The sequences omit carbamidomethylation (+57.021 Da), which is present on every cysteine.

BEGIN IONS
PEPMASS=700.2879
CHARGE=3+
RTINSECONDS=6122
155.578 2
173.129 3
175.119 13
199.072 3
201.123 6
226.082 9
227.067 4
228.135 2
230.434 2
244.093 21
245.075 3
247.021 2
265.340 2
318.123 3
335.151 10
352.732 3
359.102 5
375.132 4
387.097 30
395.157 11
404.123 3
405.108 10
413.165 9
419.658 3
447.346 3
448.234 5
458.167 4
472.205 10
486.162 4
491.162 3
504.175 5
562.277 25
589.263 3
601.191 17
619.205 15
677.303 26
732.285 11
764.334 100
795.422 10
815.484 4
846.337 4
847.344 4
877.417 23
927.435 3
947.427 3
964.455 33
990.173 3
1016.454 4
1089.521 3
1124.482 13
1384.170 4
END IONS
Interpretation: EDCVDINECSLSDNLCR (0.99)
Precursor error: +0.8 ppm; Intensity explained: 83%; From protein: Fibrillin-2 (FBN2, P35556); Protein's organism: Homo sapiens
Fragment annotation: int. SL-CO 173.129, y1+ 175.119, int. SL 201.123, int. NE-H2O 226.082, b2-H2O+ 227.067, int. IN 228.135, int. NE 244.093, b2+ 245.075, y2-NH3+ 318.123, y2+ 335.151, int. DCV 375.132, b3-H2O+ 387.097, int. NEC 404.123, b3+ 405.108, y3+ 448.234, int. DINE 472.205, b4-H2O+ 486.162, b4+ 504.175, y4+ 562.277, b5-H2O+ 601.191, b5+ 619.205, y5+ 677.303, b6+ 732.285, y6+ 764.334, b7+ 846.337, b7+ isotope 847.344, y7+ 877.417, y8-NH3+ 947.427, y8+ 964.455, y9+ 1124.482

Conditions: The sample was prepared from Homo sapiens. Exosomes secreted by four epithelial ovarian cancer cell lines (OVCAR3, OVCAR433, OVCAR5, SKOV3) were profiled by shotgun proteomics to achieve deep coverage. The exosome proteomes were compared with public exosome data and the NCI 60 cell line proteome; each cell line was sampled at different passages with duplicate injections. Digested with trypsin. Peptide fragmentation: HCD.